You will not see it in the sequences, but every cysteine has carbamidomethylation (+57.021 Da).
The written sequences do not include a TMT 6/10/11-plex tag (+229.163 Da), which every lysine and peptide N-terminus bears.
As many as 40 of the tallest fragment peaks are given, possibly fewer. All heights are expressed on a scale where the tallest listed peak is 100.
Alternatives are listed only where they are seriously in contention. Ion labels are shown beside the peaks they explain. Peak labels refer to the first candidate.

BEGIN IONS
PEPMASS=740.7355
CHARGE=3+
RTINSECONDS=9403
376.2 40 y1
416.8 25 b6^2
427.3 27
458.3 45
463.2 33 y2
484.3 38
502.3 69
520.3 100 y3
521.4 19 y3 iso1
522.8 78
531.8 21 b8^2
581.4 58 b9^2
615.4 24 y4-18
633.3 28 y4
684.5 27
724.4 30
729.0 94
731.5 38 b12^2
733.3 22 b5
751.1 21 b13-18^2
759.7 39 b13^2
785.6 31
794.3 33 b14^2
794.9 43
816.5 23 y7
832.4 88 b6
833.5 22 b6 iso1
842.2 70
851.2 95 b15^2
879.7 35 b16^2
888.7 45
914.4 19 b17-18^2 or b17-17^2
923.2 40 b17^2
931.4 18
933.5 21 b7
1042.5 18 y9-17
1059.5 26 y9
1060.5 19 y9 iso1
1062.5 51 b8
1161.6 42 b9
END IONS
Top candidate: GADFLVTEVENGGS(-h2o)LGSK, probability 85%
Mods: dehydration on S14; Molecular formula: C92[13C]8H160N22[15N]2O32; Calculated monoisotopic mass: 2219.1840 Da; Mass error: +0.3 ppm; Explained intensity: 62%; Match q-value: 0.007; Protein: Pyruvate kinase PKM (PKM, P14618); Residues: 189-206; Stretches of unproven order: G1-L5, E10-N11

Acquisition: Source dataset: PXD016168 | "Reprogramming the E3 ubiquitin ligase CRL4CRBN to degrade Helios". Source organism: Homo sapiens. The sample: run type: fraction series; strain: Jurkat; material: cells; health: T-cell acute lymphoblastic leukemia cell line; time: 4 hours; tmt channels: vehicle (DMSO) x3, ALV1 1 µM, ALV2 1 µM; fraction: 4. The digestion used trypsin. Setup: Orbitrap Fusion Lumos, CID. Fragments were measured at unit resolution, so match them within 0.5 m/z.